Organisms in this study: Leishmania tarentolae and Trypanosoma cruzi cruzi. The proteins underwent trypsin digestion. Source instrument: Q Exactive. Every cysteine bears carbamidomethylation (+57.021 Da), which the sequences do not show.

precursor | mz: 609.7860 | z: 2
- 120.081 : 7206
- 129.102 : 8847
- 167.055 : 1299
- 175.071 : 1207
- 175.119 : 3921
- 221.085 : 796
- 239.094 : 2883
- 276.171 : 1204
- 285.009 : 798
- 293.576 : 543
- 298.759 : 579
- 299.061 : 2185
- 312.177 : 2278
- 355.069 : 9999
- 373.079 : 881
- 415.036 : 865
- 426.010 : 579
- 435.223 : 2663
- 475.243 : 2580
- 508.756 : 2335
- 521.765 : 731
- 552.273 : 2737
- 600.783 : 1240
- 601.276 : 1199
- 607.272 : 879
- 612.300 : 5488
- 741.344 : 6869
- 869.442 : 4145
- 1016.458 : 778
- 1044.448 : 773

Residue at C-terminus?
Arginine (R)

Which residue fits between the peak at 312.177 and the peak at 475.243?
It works out to 163.066, which fits tyrosine (Y) (residue mass 163.063).

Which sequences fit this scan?
DSFKEHYHR
Confidence in the match: 0.99
Runners-up: none

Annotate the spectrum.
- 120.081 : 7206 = immonium F
- 129.102 : 8847 = n/a
- 167.055 : 1299 = n/a
- 175.071 : 1207 = a2
- 175.119 : 3921 = y1
- 221.085 : 796 = n/a
- 239.094 : 2883 = n/a
- 276.171 : 1204 = int(FK)
- 285.009 : 798 = n/a
- 293.576 : 543 = n/a
- 298.759 : 579 = n/a
- 299.061 : 2185 = n/a
- 312.177 : 2278 = y2
- 355.069 : 9999 = n/a
- 373.079 : 881 = n/a
- 415.036 : 865 = n/a
- 426.010 : 579 = n/a
- 435.223 : 2663 = y6++
- 475.243 : 2580 = y3
- 508.756 : 2335 = y7++
- 521.765 : 731 = n/a
- 552.273 : 2737 = y8++
- 600.783 : 1240 = precursor-H2O++
- 601.276 : 1199 = precursor-NH3++
- 607.272 : 879 = b5
- 612.300 : 5488 = y4
- 741.344 : 6869 = y5
- 869.442 : 4145 = y6
- 1016.458 : 778 = a8
- 1044.448 : 773 = b8

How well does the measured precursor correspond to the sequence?
Calculated m/z: 609.7862; error: -0.3 ppm.

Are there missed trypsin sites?
Missed cleavage count: 1; located after K4.